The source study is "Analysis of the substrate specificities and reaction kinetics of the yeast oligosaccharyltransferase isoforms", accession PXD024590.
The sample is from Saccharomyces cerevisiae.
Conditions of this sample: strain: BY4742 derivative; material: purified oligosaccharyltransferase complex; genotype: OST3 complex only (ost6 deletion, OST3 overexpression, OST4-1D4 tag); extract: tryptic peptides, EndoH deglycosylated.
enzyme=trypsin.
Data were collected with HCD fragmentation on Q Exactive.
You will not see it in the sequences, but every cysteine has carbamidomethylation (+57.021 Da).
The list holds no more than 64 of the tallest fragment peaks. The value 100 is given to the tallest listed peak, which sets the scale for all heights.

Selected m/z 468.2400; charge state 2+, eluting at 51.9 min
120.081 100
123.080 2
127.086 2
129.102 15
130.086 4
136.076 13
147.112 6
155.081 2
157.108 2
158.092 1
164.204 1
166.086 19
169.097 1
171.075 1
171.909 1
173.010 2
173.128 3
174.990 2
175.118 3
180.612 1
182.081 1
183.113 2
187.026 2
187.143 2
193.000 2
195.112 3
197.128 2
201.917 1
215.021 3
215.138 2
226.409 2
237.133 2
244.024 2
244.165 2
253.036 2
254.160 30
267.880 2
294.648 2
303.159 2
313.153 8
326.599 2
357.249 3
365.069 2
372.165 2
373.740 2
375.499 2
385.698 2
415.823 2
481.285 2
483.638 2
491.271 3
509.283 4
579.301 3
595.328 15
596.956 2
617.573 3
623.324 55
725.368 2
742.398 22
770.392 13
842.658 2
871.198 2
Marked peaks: y(1) +F = 166.086; y(2) +F = 313.153; b(2) +RP = 254.160; b(5) +GPT = 509.283; b(6) +N = 623.324; b(7) +F = 770.392; b(7)²⁺ = 385.698; b(2)-NH3 = 237.133; b(5)-H2O = 491.271; b(6)-H2O²⁺ = 303.159; a(5) = 481.285; a(6) = 595.328; a(7) = 742.398; internal PG-CO = 127.086; internal PG = 155.081; immonium F = 120.081
ID: RPGPTNFF
Certainty: fairly high
Next best: none close
PTMs: none | Molecular formula: C44H62N12O11 | Calculated monoisotopic mass: 934.4661 Da | Precursor mass error: -0.7 ppm | Intensity explained: 70% | Backbone bonds with an ion: 4 of 7 | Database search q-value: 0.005 | Protein's organism: Saccharomyces cerevisiae | Measured neutral mass: 934.465 Da | Residues whose order the peaks leave open: R1-P2, G3-T5